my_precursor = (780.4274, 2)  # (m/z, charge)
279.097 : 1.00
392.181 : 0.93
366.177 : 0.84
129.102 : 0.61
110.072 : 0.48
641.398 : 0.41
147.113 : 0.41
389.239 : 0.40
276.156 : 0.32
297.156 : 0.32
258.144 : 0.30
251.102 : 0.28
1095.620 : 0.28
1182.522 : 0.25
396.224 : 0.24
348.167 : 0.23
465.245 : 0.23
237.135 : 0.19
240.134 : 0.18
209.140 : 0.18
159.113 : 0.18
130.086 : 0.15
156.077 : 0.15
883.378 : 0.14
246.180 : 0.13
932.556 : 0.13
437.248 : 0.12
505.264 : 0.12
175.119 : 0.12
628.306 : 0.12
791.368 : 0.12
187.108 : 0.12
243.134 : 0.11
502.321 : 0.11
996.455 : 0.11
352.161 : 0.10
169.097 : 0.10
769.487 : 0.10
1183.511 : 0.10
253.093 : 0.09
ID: LDHVYYKPAQVVK (90%)
Error: -6.7 ppm; Intensity explained: 48%; Backbone bonds with an ion: 7 of 12; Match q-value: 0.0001; Source protein: Eukaryotic translation initiation factor 3 subunit C (nip-1, Q7SBD4); Protein positions: 446-458; Organism: Neurospora crassa; Neutral mass: 1558.840 Da
Peak identities: [(110.072, "imm. H"), (129.102, "y1-18"), (130.086, "y1-17"), (147.113, "y1"), (246.180, "y2"), (297.156, "int(PAQ)"), (348.167, "b3-18"), (352.161, "int(DHV)"), (366.177, "b3"), (396.224, "int(PAQV)"), (437.248, "a4"), (465.245, "b4"), (628.306, "b5"), (641.398, "y6"), (769.487, "y7"), (791.368, "b6"), (932.556, "y8"), (1095.620, "y9")]

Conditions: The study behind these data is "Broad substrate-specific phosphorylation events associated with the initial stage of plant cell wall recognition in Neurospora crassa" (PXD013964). The sample was obtained from Neurospora crassa. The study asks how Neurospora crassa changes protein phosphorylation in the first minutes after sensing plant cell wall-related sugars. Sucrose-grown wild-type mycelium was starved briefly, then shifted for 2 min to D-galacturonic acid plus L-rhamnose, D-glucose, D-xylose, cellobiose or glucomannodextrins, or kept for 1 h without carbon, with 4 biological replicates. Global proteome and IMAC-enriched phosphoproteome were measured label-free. Sample details: strain: FGSC 2489; genotype: wild type; medium: Vogel's salts, pre-grown on 2% sucrose; treatment: glucomannodextrins; dose: 2 mM; time: 2 minute. Proteins were cut into peptides with trypsin. The experiment used Q Exactive as its mass spectrometer.